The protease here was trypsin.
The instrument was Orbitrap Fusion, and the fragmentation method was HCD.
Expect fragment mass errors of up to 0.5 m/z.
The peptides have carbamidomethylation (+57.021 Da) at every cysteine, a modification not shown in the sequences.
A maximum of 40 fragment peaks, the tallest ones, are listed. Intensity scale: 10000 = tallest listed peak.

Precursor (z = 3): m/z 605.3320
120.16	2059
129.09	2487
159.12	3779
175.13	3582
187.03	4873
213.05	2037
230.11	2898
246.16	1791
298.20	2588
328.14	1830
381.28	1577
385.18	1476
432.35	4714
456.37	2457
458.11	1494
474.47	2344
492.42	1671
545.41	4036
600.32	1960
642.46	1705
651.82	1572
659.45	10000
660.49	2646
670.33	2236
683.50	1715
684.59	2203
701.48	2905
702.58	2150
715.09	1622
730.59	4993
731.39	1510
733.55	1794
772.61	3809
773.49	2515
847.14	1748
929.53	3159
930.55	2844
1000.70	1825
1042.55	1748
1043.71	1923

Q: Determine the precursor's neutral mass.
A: By the relation M = (m/z − 1.00728) × 3, M is 1812.974 Da.

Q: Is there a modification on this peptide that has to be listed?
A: No modification to report.

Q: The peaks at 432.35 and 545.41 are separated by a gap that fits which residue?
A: Gap: 113.06 | Match: leucine or isoleucine (L/I) | Residue mass: 113.08

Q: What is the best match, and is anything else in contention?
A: {"KLDNETIDILNIWAR": "confident"}

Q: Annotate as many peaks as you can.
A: 659.45: y5; 432.35: y3; 545.41: y4; 772.61: y6; 159.12: imm. W; 175.13: y1; 929.53: b8; 701.48: b6; 660.49: y5 13C; 456.37: b8-18^2; 600.32: b5; 1000.70: y8; 246.16: y2; 1042.55: b9; 642.46: y5-17